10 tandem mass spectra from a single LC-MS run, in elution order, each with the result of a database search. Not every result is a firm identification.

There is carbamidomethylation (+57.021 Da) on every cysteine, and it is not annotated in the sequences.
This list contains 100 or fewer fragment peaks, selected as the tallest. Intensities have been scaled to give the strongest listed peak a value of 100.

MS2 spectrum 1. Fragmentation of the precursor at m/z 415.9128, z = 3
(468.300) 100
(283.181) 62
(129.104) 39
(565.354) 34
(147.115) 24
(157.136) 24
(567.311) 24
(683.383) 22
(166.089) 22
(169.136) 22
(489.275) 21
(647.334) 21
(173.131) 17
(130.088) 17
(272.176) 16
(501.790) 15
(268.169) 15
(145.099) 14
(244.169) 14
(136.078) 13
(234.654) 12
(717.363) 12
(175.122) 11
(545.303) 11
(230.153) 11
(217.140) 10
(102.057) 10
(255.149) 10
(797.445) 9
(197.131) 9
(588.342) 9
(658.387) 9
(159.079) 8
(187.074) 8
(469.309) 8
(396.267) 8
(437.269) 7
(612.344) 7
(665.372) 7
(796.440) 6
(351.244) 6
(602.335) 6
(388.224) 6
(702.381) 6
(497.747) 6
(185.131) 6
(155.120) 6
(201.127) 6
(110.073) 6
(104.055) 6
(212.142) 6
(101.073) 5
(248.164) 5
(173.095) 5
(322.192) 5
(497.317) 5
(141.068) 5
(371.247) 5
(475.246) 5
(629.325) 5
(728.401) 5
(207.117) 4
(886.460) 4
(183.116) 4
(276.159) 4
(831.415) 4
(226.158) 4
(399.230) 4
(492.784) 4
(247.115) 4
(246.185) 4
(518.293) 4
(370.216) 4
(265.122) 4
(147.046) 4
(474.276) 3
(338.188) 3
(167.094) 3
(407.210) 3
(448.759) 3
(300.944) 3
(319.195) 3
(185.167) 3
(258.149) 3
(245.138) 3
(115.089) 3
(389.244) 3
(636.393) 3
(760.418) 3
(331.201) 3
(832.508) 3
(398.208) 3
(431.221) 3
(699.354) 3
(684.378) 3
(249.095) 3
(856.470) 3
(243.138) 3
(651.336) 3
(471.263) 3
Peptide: KVSTELVTGSPK (0.90)
Modified residues: none; Precursor mass error: +15.2 ppm
Peak assignments: {"102.06": "E immonium", "129.10": "y1-18", "130.09": "y1-17", "147.12": "y1", "226.16": "y2-18", "244.17": "y2", "245.14": "y5^2", "331.20": "y3", "370.22": "y4-18", "388.22": "y4", "399.23": "b4-17", "471.26": "y5-18", "489.28": "y5", "492.78": "b10-18^2", "501.79": "b10^2", "545.30": "b5", "588.34": "y6", "658.39": "b6"}

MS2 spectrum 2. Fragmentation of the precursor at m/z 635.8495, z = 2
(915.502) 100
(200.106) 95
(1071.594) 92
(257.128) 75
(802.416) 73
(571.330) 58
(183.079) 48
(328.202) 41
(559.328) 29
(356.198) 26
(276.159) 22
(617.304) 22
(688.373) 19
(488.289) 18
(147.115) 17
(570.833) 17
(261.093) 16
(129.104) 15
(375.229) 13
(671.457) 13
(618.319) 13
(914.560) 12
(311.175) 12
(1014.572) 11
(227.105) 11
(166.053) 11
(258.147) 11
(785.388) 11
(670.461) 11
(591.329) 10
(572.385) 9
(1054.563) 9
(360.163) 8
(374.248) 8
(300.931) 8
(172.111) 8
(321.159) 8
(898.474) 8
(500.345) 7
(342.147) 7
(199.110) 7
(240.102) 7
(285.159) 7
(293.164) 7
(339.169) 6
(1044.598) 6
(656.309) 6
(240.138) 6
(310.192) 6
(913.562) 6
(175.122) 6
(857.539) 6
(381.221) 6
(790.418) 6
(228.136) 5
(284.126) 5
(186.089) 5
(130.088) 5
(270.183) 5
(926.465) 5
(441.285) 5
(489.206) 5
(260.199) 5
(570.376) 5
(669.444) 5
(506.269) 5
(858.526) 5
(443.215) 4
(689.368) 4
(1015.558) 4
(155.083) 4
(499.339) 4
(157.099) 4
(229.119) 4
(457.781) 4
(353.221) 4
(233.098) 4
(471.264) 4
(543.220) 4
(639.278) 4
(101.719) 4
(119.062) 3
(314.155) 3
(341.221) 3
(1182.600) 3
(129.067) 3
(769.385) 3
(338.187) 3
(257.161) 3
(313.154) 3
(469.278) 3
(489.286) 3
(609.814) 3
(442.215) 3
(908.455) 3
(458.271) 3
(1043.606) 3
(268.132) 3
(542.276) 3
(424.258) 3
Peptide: AQGVINEANNLK (0.99)
Modified residues: none; Precursor mass error: +13.2 ppm
Peak assignments: {"129.10": "y1-18", "130.09": "y1-17", "147.12": "y1", "157.10": "internal-GV", "172.11": "a2", "183.08": "b2-17", "186.09": "internal-QG", "200.11": "b2", "228.14": "internal-IN", "240.10": "b3-17", "257.13": "b3", "260.20": "y2", "270.18": "internal-GVI", "285.16": "internal-QGV", "328.20": "a4", "338.19": "b4-18", "339.17": "b4-17", "356.20": "b4", "374.25": "y3", "471.26": "y4-17", "488.29": "y4", "559.33": "y5", "591.33": "y11-18^2", "688.37": "y6", "785.39": "y7-17", "802.42": "y7", "898.47": "y8-17", "915.50": "y8", "1014.57": "y9", "1054.56": "y10-17", "1071.59": "y10"}

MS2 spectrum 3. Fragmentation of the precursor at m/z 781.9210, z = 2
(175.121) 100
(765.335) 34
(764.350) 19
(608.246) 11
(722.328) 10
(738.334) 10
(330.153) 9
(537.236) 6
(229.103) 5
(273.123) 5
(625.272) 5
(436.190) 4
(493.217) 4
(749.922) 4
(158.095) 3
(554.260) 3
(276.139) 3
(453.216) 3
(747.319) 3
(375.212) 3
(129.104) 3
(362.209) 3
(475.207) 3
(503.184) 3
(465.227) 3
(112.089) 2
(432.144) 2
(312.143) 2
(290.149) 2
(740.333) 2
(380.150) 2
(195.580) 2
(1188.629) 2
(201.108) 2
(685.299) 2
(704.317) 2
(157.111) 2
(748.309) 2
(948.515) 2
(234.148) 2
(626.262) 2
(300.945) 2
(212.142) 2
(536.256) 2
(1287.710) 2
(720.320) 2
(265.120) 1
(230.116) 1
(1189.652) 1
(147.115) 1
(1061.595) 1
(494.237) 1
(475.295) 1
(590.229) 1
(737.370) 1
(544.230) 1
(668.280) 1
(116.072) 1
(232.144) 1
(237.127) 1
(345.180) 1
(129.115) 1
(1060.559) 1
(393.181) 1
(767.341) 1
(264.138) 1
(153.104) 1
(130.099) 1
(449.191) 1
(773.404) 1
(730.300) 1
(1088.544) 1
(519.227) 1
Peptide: M[Oxidation]KVQDEDILIQSK (0.90)
Modified residues: oxidation on M1; Precursor mass error: +16.2 ppm
Peak assignments: {"129.10": "y1-18", "147.12": "y1", "212.14": "b2-64", "234.15": "y2", "276.14": "b2", "345.18": "y3-17", "362.21": "y3", "375.21": "b3", "475.30": "y4", "749.92": "parent-64^2", "773.40": "parent-17^2", "1060.56": "y9", "1088.54": "b9", "1188.63": "y10", "1287.71": "y11"}

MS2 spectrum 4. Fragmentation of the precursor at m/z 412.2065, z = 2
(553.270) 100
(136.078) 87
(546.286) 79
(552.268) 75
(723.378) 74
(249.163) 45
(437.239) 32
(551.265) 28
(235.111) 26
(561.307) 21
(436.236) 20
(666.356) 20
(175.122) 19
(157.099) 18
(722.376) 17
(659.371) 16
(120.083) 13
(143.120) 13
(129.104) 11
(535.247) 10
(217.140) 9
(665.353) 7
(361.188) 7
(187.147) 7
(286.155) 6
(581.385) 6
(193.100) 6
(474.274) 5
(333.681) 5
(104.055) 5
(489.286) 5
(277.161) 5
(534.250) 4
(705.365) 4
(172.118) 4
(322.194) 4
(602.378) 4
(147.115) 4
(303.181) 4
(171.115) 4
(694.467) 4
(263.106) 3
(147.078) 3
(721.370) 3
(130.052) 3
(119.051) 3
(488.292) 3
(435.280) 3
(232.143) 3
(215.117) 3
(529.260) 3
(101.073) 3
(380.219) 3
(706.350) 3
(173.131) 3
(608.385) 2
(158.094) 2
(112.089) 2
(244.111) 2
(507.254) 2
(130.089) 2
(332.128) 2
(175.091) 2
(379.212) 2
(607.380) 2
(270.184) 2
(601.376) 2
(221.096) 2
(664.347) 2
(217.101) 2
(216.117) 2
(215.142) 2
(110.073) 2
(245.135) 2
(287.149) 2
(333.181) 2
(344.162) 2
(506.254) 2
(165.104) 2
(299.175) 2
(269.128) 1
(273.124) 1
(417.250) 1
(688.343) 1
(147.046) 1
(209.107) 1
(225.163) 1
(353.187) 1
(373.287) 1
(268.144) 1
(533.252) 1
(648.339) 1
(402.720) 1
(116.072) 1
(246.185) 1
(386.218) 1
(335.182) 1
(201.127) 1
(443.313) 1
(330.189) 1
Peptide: DFSIADR (0.90)
Modified residues: none; Precursor mass error: +13.7 ppm
Peak assignments: {"112.09": "R-17 immonium", "120.08": "F immonium", "158.09": "y1-17", "175.12": "y1", "235.11": "a2", "263.11": "b2", "273.12": "y2-17", "332.13": "b3-18", "344.16": "y3-17", "361.19": "y3", "474.27": "y4", "561.31": "y5"}

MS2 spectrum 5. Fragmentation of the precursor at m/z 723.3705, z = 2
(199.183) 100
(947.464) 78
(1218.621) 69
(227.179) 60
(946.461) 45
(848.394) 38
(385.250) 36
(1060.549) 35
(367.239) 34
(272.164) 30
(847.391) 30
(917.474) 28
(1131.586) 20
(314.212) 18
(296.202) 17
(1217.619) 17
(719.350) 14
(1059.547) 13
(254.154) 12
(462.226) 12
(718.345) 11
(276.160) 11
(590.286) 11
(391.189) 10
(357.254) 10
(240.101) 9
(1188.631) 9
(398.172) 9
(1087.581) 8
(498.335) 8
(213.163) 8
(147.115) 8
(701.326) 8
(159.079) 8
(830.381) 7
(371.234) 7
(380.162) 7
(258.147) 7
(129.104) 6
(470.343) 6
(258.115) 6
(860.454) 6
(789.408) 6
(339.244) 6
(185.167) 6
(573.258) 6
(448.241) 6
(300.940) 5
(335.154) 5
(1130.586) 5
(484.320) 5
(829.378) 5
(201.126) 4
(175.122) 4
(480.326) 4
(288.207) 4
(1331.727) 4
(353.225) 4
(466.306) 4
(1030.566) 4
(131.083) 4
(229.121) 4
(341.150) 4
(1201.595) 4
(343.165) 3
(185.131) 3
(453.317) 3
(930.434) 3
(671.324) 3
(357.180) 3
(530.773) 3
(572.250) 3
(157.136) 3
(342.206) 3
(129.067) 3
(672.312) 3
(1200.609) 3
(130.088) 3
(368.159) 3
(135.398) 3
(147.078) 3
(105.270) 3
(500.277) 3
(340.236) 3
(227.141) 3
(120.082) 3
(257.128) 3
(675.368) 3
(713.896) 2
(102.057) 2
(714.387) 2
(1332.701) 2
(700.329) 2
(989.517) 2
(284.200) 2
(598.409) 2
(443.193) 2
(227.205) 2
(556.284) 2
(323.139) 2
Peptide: EQTGLGANNLLCR (0.90)
Modified residues: only the fixed ones; Precursor mass error: +11.9 ppm
Peak assignments: {"102.06": "a1", "175.12": "y1", "240.10": "b2-18", "258.12": "b2", "335.15": "y2", "341.15": "b3-18", "398.17": "b4-18", "448.24": "y3", "675.37": "y5", "789.41": "y6", "860.45": "y7", "917.47": "y8", "1030.57": "y9", "1087.58": "y10", "1188.63": "y11"}
Likely interfering peptide: LLSAIVEQQADEK [z=2] - y1 147.12, b2 227.18, y2 276.16, b3 314.21, b4 385.25, y3 391.19, y4 462.23, b5 498.34, y5 590.29, y6 718.35, y7 847.39, y8 946.46, y9 1059.55, y10 1130.59, y11 1217.62

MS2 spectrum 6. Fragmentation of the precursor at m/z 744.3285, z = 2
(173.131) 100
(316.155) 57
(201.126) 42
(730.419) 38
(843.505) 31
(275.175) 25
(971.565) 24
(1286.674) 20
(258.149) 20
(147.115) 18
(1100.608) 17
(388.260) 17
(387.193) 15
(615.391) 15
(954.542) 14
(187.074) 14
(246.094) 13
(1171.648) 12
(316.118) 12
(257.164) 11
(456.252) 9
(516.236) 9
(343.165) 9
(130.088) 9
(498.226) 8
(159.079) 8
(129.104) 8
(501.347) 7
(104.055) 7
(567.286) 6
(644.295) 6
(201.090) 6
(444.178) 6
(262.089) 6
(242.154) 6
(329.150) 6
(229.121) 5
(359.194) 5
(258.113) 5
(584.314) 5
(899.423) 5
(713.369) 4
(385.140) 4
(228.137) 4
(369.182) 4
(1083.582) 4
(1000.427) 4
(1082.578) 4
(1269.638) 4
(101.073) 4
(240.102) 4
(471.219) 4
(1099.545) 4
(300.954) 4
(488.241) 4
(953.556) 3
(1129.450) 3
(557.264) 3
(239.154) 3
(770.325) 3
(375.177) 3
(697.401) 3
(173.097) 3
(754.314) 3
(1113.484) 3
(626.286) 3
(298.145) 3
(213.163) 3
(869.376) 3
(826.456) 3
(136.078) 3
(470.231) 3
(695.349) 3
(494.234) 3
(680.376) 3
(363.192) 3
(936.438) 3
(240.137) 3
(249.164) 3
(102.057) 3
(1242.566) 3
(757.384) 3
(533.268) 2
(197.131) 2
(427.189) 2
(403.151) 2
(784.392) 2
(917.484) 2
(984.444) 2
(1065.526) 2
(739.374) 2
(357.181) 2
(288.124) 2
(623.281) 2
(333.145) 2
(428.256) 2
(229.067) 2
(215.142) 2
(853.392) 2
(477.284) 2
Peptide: MNLEM[Oxidation]VMEMTDK (0.75) / MNLEMVM[Oxidation]EMTDK (0.15)
These differ only in where the modification sits.
Peak assignments (first sequence): {"102.06": "E immonium", "104.06": "M immonium", "129.10": "y1-18", "130.09": "y1-17", "147.12": "y1", "229.07": "b2-17", "246.09": "b2", "363.19": "y3", "494.23": "y4", "623.28": "y5", "754.31": "y6", "853.39": "y7", "1000.43": "y8", "1242.57": "y10"}

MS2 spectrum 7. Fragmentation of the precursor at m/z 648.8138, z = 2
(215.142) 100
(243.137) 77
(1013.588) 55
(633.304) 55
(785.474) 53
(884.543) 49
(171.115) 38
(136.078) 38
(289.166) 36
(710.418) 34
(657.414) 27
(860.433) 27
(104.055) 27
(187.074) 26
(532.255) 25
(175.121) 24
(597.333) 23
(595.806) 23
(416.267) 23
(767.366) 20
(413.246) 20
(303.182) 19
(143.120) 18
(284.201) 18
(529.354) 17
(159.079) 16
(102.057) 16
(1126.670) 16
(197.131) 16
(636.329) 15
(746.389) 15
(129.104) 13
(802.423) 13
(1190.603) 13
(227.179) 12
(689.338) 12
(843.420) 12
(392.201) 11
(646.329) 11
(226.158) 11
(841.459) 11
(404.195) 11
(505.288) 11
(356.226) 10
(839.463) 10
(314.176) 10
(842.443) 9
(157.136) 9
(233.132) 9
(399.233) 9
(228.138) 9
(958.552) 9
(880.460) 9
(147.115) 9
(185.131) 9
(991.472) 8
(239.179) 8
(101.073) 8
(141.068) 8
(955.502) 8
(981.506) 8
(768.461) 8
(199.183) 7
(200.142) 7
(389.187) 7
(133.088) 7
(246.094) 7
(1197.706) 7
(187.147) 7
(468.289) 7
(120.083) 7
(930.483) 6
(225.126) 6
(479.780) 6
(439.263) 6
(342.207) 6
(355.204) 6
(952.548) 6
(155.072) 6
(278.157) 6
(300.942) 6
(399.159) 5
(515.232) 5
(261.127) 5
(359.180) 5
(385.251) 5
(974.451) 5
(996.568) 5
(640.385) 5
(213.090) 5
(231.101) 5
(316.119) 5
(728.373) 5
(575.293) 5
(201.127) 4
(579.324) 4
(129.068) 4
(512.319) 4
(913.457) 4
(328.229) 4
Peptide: GEETLMMLNMK (0.90)
Modified residues: none; Precursor mass error: +15.9 ppm
Peak assignments: {"102.06": "E immonium", "104.06": "M immonium", "129.10": "y1-18", "147.12": "y1", "159.08": "a2", "187.07": "b2", "261.13": "y2-17", "278.16": "y2", "316.12": "b3", "392.20": "y3", "399.16": "b4-18", "505.29": "y4", "636.33": "y5", "767.37": "y6", "880.46": "y7", "981.51": "y8"}
Likely interfering peptide: EIPKELEIMNLTQDNR [z=3] - y1 175.12, b2 243.14, y2 289.17, y3 404.20, b4 468.29, y4 532.26, b5 597.33, y5 633.30, b6 710.42, y6 746.39, b7 839.46, y7 860.43, b8 952.55, y8 991.47

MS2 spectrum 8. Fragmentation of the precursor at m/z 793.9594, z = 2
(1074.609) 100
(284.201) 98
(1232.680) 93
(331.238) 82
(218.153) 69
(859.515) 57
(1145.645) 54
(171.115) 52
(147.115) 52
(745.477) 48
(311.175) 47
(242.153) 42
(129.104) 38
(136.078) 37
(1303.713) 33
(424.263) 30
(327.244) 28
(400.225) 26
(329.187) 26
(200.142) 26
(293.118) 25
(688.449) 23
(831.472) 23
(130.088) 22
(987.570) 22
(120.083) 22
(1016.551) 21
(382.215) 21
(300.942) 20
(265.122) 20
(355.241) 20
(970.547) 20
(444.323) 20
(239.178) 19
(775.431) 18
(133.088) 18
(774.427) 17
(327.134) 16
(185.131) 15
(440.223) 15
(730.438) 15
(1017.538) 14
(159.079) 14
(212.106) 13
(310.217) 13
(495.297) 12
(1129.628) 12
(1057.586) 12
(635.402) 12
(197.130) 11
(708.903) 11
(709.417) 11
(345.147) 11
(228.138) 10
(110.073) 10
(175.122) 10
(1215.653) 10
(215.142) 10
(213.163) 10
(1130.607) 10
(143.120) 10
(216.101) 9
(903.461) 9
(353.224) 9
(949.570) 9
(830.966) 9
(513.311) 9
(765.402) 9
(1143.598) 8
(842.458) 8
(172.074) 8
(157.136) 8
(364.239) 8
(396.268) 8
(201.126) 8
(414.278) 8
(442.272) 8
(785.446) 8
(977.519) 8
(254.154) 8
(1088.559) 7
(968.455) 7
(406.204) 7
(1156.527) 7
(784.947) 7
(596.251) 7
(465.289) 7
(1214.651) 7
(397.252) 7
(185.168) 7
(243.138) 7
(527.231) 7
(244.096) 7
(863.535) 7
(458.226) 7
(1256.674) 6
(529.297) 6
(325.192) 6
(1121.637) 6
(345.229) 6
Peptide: IGLASASQNGPFILAK (0.99)
Modified residues: none; Precursor mass error: +13.5 ppm
Peak assignments: {"120.08": "F immonium", "129.10": "y1-18", "130.09": "y1-17", "143.12": "a2", "147.12": "y1", "157.14": "internal-LA-28", "159.08": "internal-AS", "171.12": "b2", "172.07": "internal-NG", "185.13": "internal-LA", "200.14": "y2-18", "201.13": "y2-17", "216.10": "internal-SQ", "218.15": "y2", "242.15": "internal-GLA", "284.20": "b3", "327.24": "a4", "329.19": "internal-GLAS", "331.24": "y3", "355.24": "b4", "414.28": "a5", "424.26": "b5-18", "442.27": "b5", "444.32": "y4", "495.30": "b6-18", "513.31": "b6", "529.30": "y10-17^2", "688.45": "y6", "708.90": "y14^2", "745.48": "y7", "784.95": "parent-18^2", "785.45": "parent-17^2", "859.52": "y8", "970.55": "y9-17", "987.57": "y9", "1057.59": "y10-17", "1074.61": "y10", "1143.60": "b12", "1145.65": "y11", "1215.65": "y12-17", "1232.68": "y12", "1256.67": "b13", "1303.71": "y13"}
Likely interfering peptide: ENTLILEDSINGIR [z=2] - y1 175.12, b2 244.10, b3 345.15, y3 345.23, y8 903.46, y9 1016.55

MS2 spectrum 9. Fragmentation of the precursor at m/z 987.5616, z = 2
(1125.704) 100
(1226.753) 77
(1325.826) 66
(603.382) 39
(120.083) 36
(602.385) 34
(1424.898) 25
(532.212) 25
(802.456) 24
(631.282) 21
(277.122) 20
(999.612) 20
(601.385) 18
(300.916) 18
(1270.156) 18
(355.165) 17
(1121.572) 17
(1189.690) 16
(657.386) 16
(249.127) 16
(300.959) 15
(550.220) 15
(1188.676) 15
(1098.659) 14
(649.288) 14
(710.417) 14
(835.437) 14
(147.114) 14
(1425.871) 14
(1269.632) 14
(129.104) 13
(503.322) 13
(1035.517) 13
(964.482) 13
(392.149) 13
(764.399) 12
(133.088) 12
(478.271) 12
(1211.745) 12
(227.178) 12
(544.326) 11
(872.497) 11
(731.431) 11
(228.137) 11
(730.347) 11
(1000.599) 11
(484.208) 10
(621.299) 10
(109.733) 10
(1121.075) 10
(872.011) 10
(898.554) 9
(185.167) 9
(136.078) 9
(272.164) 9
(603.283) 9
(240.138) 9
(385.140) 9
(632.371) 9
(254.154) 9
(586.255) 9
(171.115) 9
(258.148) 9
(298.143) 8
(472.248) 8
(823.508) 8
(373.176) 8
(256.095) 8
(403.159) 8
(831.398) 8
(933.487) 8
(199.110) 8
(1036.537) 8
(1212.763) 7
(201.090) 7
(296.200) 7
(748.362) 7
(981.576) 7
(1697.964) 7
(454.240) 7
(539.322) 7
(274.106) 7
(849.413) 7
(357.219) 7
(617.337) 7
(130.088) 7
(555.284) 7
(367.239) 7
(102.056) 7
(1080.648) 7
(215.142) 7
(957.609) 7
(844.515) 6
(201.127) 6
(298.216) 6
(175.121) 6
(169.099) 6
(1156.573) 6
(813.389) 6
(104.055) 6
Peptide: FEDGTVVTPALLVESGIVK (0.99)
Modified residues: none; Precursor mass error: +18.5 ppm
Peak assignments: {"102.06": "E immonium", "120.08": "F immonium", "129.10": "y1-18", "130.09": "y1-17", "147.11": "y1", "240.14": "internal-GTV-18", "249.13": "a2", "256.10": "internal-DGT-18", "258.15": "internal-GTV", "274.11": "internal-DGT", "277.12": "b2", "298.22": "internal-ALL", "357.22": "internal-GTVV", "373.18": "internal-DGTV", "392.15": "b3", "503.32": "y5", "532.21": "b5-18", "550.22": "b5", "621.30": "a6", "631.28": "b6-18", "632.37": "y6", "649.29": "b6", "730.35": "b7-18", "731.43": "y7", "748.36": "b7", "831.40": "b8-18", "844.52": "y8", "849.41": "b8", "957.61": "y9", "1125.70": "y11", "1226.75": "y12", "1325.83": "y13", "1424.90": "y14", "1697.96": "y17"}

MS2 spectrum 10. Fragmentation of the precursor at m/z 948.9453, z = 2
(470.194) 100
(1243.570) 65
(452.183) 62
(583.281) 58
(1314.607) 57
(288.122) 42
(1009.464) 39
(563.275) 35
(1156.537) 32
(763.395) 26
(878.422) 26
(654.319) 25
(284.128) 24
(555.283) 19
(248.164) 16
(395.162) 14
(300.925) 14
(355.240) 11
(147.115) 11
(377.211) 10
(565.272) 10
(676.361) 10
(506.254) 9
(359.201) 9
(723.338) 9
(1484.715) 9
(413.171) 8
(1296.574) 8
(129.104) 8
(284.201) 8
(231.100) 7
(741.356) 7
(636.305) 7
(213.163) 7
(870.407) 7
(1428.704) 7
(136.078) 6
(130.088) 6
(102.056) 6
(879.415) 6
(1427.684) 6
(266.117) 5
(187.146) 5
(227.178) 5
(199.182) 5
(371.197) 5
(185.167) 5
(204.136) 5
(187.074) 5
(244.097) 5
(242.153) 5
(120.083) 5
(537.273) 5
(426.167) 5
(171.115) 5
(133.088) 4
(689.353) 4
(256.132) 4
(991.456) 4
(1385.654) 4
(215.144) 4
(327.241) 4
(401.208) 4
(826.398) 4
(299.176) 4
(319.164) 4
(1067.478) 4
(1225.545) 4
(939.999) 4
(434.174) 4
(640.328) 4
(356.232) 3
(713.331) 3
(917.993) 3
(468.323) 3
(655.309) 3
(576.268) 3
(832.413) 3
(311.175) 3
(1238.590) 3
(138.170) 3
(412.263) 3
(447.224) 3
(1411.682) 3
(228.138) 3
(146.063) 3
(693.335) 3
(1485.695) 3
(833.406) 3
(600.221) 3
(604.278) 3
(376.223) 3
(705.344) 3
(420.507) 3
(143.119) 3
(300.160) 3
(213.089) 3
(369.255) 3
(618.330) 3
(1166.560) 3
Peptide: [Gln->pyro-Glu]-QATEGLASFMDSLGEETK (0.99)
Modified residues: cyclisation to pyroglutamate on the N-terminus; Precursor mass error: +15.9 ppm
Peak assignments: {"102.06": "E immonium", "120.08": "F immonium", "129.10": "y1-18", "130.09": "y1-17", "143.12": "internal-GL-28", "147.12": "y1", "171.12": "internal-GL", "187.07": "internal-EG", "213.09": "internal-TE-18", "231.10": "internal-TE", "242.15": "internal-GLA", "248.16": "y2", "256.13": "a3", "266.12": "b3-18", "284.13": "b3", "288.12": "internal-TEG", "300.16": "internal-EGL", "359.20": "y3-18", "371.20": "internal-EGLA", "377.21": "y3", "395.16": "b4-18", "401.21": "internal-TEGL", "413.17": "b4", "452.18": "b5-18", "470.19": "b5", "506.25": "y4", "555.28": "a6", "563.28": "y5", "565.27": "b6-18", "583.28": "b6", "636.31": "b7-18", "654.32": "b7", "676.36": "y6", "705.34": "y13-18^2", "723.34": "b8-18", "741.36": "b8", "763.40": "y7", "870.41": "b9-18", "878.42": "y8", "991.46": "y9-18", "1009.46": "y9", "1156.54": "y10", "1243.57": "y11", "1314.61": "y12", "1427.68": "y13", "1484.72": "y14"}

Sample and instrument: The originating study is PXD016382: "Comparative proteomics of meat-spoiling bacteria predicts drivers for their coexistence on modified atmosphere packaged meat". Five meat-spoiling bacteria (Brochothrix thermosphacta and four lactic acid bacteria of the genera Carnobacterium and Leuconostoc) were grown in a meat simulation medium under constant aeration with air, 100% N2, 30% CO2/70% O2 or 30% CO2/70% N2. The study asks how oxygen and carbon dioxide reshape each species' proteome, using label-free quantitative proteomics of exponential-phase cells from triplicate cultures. Experimental condition: material: bacterial cells; medium: meat simulation medium; time: exponential growth phase. enzyme=trypsin. Instrument used: Q Exactive HF-X. Fragmentation used: HCD.